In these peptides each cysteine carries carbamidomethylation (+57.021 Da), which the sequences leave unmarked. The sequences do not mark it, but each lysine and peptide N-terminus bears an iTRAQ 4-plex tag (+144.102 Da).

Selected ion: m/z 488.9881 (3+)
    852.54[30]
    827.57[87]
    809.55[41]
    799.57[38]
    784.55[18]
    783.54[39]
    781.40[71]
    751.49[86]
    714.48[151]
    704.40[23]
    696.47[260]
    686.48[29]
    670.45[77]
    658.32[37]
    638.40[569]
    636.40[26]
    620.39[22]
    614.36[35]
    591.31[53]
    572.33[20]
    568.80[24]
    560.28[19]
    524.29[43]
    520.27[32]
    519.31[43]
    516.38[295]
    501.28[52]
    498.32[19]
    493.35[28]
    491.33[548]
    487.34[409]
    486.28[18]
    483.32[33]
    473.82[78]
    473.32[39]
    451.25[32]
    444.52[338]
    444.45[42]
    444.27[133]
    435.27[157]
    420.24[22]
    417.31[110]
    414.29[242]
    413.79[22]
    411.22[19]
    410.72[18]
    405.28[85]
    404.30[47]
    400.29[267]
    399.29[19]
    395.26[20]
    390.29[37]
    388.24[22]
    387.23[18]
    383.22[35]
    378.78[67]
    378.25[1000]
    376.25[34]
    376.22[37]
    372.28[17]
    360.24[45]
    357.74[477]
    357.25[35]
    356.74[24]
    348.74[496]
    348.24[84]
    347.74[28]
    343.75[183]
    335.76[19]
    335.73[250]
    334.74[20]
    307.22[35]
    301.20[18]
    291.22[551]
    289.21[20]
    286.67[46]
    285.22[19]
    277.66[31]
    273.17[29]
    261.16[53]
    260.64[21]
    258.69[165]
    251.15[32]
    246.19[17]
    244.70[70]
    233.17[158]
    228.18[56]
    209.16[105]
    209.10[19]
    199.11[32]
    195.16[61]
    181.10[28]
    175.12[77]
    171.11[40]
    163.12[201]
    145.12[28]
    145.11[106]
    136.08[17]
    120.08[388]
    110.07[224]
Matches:
1. KVPTIFLSK, secure, 99%
Monoisotopic mass: 1463.9441 Da
Mass error: -1.1 ppm
Explained intensity: 60%
Bond coverage: 8 of 8
Protein: Phosphofurin acidic cluster sorting protein 1 (PACS1, Q6VY07)
Taxon: Homo sapiens
Neutral mass: 1463.942 Da
Assigned peaks:
120.08: imm. F
145.11: cleaved tag
171.11: int PT-CO
181.10: int PT-H2O
199.11: int PT
209.16: b1++
233.17: int IF-CO
258.69: b2++
261.16: int IF
291.22: y1+
307.22: b3++
348.74: b4-H2O++
357.74: b4++
360.24: y2-H2O+
376.25: y5++
378.25: y2+
405.28: b5-H2O++
414.29: b5++
417.31: b1+
473.32: y3-H2O+
491.33: y3+
516.38: b2+
620.39: y4-H2O+
638.40: y4+
686.48: a4+
696.47: b4-H2O+
714.48: b4+
751.49: y5+
799.57: a5+
809.55: b5-H2O+
827.57: b5+
852.54: y6+

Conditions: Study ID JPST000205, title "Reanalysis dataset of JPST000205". Source organism: Homo sapiens. Sample details: strain: HCT116; material: cells; health: colorectal cancer; itraq mix: metastatic clone (116, 117) vs non-metastatic parent clone (114, 115). Cleavage enzyme: trypsin. Acquired on LTQ Orbitrap Velos.